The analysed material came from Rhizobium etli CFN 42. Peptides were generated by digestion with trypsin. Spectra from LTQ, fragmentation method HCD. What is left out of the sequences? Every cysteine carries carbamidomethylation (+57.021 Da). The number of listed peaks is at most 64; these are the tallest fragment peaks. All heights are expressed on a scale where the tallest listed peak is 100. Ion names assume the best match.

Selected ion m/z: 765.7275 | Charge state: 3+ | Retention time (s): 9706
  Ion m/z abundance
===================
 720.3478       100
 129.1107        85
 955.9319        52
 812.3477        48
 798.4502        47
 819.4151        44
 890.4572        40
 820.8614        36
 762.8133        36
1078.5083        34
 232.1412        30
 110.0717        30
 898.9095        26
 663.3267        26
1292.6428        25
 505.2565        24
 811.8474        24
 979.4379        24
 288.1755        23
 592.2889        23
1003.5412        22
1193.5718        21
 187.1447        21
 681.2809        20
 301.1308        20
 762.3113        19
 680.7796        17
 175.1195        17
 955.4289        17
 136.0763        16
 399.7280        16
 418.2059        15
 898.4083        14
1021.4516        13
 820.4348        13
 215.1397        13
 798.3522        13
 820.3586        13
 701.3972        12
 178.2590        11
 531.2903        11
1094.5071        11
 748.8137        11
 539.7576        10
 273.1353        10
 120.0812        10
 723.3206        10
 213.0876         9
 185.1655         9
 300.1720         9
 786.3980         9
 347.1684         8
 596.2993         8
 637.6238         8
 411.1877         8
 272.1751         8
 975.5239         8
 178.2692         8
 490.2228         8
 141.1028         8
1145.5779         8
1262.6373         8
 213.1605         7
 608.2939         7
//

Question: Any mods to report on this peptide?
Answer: No modification to report.

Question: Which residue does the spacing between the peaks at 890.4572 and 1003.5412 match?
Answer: The residue matching the gap of 113.0840 is leucine or isoleucine (L/I), residue mass 113.0841.

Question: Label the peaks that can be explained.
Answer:
y1+ +R: 175.1195
y4+ +GLC: 505.2565
y5+ +S: 592.2889
y6+ +A: 663.3267
y7+ +G: 720.3478
y8+ +V: 819.4151
y9+ +A: 890.4572
y10+ +I: 1003.5412
b2+ +TL: 215.1397
b11+: 1094.5071
b12+ +V: 1193.5718
b13+ +V: 1292.6428
a2+: 187.1447
int. PDPT: 411.1877

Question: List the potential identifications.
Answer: TLPDPTPAEDGVVIAVGASGLCR
Conf.: 0.99
Alternative assignments: n/a

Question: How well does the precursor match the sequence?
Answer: The computed m/z is 765.7265; the error is therefore +1.3 ppm.

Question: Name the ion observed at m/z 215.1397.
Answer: The ion observed at m/z 215.1397 is b2+. It represents the first 2 residues (TL), charge 1+.